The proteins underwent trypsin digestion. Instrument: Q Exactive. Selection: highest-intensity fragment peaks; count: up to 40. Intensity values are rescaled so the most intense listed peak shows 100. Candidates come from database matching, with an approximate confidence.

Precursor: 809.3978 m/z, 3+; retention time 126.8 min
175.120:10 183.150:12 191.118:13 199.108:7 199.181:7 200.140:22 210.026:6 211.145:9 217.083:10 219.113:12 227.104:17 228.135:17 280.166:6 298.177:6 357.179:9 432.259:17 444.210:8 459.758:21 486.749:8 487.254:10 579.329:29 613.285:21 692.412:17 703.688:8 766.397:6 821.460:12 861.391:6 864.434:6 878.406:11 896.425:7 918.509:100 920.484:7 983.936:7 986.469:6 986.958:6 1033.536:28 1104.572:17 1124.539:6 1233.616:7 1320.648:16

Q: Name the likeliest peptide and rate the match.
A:
1) NLESFFGTPLSEADPEIFGSIR	0.99

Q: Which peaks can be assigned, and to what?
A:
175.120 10 y(1)
183.150 12 internal-PL-CO
191.118 13 unknown
199.108 7 internal-TP
199.181 7 unknown
200.140 22 a(2)
210.026 6 unknown
211.145 9 internal-PL
217.083 10 internal-ES
219.113 12 unknown
227.104 17 internal-PE
228.135 17 b(2)
280.166 6 internal-PLS-H2O
298.177 6 internal-PLS
357.179 9 b(3)
432.259 17 y(4)
444.210 8 b(4)
459.758 21 y(8)++
486.749 8 unknown
487.254 10 internal-PEIF
579.329 29 y(5)
613.285 21 internal-PLSEAD
692.412 17 y(6)
703.688 8 unknown
766.397 6 unknown
821.460 12 y(7)
861.391 6 unknown
864.434 6 unknown
878.406 11 b(8)-H2O
896.425 7 b(8)
918.509 100 y(8)
920.484 7 unknown
983.936 7 unknown
986.469 6 unknown
986.958 6 unknown
1033.536 28 y(9)
1104.572 17 y(10)
1124.539 6 unknown
1233.616 7 y(11)
1320.648 16 y(12)

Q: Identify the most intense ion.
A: For m/z 918.509, the assignment is y(8): the last 8 residues (PEIFGSIR), charge 1+.